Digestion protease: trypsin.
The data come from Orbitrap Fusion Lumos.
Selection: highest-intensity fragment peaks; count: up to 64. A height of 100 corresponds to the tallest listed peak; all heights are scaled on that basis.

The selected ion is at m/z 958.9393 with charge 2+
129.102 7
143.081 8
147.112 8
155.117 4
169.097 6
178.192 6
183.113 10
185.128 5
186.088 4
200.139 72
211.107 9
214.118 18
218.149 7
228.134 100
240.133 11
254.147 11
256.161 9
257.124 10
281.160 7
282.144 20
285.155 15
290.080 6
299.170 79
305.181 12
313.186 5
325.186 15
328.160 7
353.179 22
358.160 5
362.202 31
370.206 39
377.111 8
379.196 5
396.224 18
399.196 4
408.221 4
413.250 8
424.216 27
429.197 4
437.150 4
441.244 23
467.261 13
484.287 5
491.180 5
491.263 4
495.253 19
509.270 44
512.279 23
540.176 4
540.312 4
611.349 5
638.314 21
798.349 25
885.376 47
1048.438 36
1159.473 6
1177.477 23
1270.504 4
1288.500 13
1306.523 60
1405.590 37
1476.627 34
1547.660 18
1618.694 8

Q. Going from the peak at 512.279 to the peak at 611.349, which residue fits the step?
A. Spacing 99.070 -> valine (V), residue mass 99.068.

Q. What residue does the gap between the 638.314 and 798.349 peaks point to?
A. The residue mass of cysteine (C) with carbamidomethylation is 160.031, which matches the gap of 160.035.

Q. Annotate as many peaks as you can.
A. y1-H2O+ at 129.10, internal AA at 143.08, y1+ at 147.11, internal LA at 185.13, a2+ at 200.14, b2-NH3+ at 211.11, internal AAA at 214.12, y2+ at 218.15, b2+ at 228.13, b3-H2O+ at 281.16, b3-NH3+ at 282.14, internal AAAA at 285.16, internal C(+57.02)E at 290.08, b3+ at 299.17, y3+ at 305.18, internal AAAV at 313.19, b4-NH3+ at 353.18, internal VEE at 358.16, y4+ at 362.20, b4+ at 370.21, internal SC(+57.02)E at 377.11, a5+ at 413.25, b5-NH3+ at 424.22, internal AVEE at 429.20, internal C(+57.02)EF at 437.15, b5+ at 441.24, a6+ at 484.29, y5-H2O+ at 491.26, b6-NH3+ at 495.25, y5+ at 509.27, b6+ at 512.28, internal EYSC(+57.02) at 540.18, b7+ at 611.35, y6+ at 638.31, y7+ at 798.35, y8+ at 885.38, y9+ at 1048.44, y10-H2O+ at 1159.47, y10+ at 1177.48, y11-H2O+ at 1288.50, y11+ at 1306.52, y12+ at 1405.59, y13+ at 1476.63, y14+ at 1547.66, y15+ at 1618.69

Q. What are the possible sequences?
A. NLAAAAVEEYSC(+57.02)EFGSAK
Chance of being right: 99%

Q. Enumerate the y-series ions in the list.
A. y1, y2, y3, y4, y5, y6, y7, y8, y9, y10, y11, y12, y13, y14 and y15.

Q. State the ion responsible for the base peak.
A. Peak m/z 228.134 -> b2+: the first 2 residues (NL), charge 1+.